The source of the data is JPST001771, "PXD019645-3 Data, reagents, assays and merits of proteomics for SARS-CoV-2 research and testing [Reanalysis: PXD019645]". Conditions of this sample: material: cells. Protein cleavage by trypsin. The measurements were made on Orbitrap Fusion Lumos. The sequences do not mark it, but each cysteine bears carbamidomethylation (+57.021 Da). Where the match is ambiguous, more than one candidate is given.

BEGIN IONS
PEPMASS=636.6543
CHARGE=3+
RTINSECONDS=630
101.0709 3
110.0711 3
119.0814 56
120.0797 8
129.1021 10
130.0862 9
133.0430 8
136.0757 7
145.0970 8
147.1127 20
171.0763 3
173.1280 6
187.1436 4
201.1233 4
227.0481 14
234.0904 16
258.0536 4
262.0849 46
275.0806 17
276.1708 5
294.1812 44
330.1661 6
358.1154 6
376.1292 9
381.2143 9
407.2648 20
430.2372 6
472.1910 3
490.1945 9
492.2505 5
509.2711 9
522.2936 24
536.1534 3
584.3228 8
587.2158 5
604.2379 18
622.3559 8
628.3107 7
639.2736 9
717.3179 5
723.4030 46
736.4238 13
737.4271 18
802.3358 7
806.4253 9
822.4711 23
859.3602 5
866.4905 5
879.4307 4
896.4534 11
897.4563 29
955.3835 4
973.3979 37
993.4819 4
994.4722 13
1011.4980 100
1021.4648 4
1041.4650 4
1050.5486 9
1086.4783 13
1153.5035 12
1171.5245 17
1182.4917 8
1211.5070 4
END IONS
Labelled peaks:
y1	147.1127
y2	294.1812
y3	381.2143
y4	509.2711
y5	622.3559
y6	723.4030
y7	822.4711
b6	639.2736
b7	802.3358
b8	859.3602
b9	973.3979
b10	1086.4783
y1-H2O	129.1021
y1-NH3	130.0862
y2-H2O	276.1708
b9-H2O	955.3835
imm(Q)	101.0709
imm(H)	110.0711
imm(F)	120.0797
imm(Y)	136.0757
Proposed sequence: VDHTGEYGNLVTIQSFK
Certainty: confident
Mods: none
Molecular formula: C85H130N22O28
Theoretical neutral mass: 1906.9425 Da
Bond coverage: 11 of 16
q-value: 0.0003
Precursor neutral mass: 1906.941 Da